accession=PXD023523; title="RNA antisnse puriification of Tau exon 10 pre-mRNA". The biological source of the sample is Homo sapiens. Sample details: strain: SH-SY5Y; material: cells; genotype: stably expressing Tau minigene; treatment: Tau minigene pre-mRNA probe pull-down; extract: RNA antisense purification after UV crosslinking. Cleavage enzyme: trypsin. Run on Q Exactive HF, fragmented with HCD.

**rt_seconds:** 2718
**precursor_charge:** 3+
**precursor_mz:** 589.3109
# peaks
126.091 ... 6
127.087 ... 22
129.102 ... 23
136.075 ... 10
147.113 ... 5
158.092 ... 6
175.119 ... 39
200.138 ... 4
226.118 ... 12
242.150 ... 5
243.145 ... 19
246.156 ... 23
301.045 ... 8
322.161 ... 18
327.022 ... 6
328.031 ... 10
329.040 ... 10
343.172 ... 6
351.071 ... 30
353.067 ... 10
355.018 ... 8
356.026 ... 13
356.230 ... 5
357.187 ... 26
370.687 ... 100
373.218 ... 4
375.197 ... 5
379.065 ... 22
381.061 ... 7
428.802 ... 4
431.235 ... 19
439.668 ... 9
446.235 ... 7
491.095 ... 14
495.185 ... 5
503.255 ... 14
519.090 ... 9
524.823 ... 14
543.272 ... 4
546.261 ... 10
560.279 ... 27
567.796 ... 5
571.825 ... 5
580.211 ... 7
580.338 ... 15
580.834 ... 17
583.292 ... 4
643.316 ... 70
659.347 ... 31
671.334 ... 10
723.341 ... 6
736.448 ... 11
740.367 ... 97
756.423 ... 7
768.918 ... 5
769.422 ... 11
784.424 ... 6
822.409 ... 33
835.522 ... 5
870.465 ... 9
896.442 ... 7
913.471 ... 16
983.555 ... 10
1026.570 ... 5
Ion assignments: y6^2 370.687; y6 740.367; y5 643.316; y1 175.119; b12-H2O^2 659.347; b2 243.145; y3 431.235; y5^2 322.161; b8 913.471; b2-NH3 226.118; y4 546.261; b8-NH3 896.442; y1-NH3 158.092; y6-NH3 723.341; int. IQ 242.150; b3 356.230
Call: AK[+43.0058]IQDKEGIPPDQQR (prob. 80%); alternatively [+43.0058]-AKIQDKEGIPPDQQR (prob. 5%)
Same sequence; the site is what is uncertain.
Neutral mass: 1764.911 Da